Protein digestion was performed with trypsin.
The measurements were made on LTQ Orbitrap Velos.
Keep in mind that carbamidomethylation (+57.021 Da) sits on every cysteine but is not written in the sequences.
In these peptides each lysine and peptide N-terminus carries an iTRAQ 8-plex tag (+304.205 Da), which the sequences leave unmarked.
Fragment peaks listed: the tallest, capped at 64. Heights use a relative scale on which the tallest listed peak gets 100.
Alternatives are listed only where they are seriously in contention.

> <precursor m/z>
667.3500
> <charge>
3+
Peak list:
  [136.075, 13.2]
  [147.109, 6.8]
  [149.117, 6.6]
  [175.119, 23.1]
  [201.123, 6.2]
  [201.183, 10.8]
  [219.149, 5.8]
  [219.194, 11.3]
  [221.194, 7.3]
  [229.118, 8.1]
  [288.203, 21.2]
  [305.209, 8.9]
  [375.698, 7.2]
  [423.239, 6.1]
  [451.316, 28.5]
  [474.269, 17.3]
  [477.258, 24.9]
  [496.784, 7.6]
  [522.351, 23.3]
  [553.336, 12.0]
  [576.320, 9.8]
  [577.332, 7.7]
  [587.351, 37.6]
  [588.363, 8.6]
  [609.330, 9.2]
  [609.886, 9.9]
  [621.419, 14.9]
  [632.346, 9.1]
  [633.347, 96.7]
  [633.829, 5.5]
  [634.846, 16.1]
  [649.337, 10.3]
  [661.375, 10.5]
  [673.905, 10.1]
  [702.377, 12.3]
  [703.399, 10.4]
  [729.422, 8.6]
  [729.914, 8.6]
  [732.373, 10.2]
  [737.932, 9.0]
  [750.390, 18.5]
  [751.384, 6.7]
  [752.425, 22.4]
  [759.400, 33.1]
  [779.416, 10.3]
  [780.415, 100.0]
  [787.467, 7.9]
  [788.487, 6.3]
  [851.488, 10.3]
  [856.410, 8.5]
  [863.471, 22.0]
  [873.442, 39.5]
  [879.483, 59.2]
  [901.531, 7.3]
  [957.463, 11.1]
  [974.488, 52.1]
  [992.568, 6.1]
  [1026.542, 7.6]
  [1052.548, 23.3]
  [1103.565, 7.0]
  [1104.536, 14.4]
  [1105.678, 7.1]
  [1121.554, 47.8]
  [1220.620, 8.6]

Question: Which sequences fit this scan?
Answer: GN[+0.9840]VGFVFTNGDLGEIR, probability 0.98

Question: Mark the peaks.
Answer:
m/z 175.119: y1
m/z 201.123: int(DL-CO)
m/z 229.118: int(DL)
m/z 288.203: y2
m/z 305.209: cleaved tag
m/z 474.269: y4
m/z 477.258: b2
m/z 576.320: b3
m/z 587.351: y5
m/z 633.347: b4
m/z 702.377: y6
m/z 752.425: a5
m/z 759.400: y7
m/z 780.415: b5
m/z 851.488: a6
m/z 856.410: y8-NH3
m/z 873.442: y8
m/z 879.483: b6
m/z 957.463: y9-NH3
m/z 974.488: y9
m/z 1026.542: b7
m/z 1103.565: y10-H2O
m/z 1104.536: y10-NH3
m/z 1121.554: y10
m/z 1220.620: y11